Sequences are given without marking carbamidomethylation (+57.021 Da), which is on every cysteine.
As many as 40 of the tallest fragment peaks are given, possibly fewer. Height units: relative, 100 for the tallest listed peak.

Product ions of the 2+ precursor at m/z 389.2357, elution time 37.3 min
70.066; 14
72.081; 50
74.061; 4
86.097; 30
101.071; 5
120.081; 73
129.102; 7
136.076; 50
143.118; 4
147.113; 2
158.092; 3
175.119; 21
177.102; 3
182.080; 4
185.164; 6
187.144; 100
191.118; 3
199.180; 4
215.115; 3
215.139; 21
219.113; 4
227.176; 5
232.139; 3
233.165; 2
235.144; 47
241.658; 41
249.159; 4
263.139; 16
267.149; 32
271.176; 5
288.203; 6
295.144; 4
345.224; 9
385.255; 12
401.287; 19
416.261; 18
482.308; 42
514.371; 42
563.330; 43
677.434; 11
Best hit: TIFALGR
Probability correct: 50%
Competing matches: TLFALGR, 50%
These differ only by I and L, which have the same mass.
Precursor neutral mass: 776.457 Da
Assigned peaks, taking the likeliest candidate:
175.12  y1 +R
232.14  y2 +G
345.22  y3 +L
416.26  y4 +A
563.33  y5 +F
215.14  b2 +TI
158.09  y1-NH3
215.12  y2-NH3
74.06  a1
187.14  a2
191.12  FA-CO internal
219.11  FA internal
86.10  imm(L/I)
120.08  imm(F)

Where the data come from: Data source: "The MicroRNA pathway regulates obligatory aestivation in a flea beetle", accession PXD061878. The sample originates from Psylliodes chrysocephalus. Conditions of this sample: material: whole body, adult females (pool of 4). Proteolytic enzyme: trypsin. Acquisition: HCD on Q Exactive.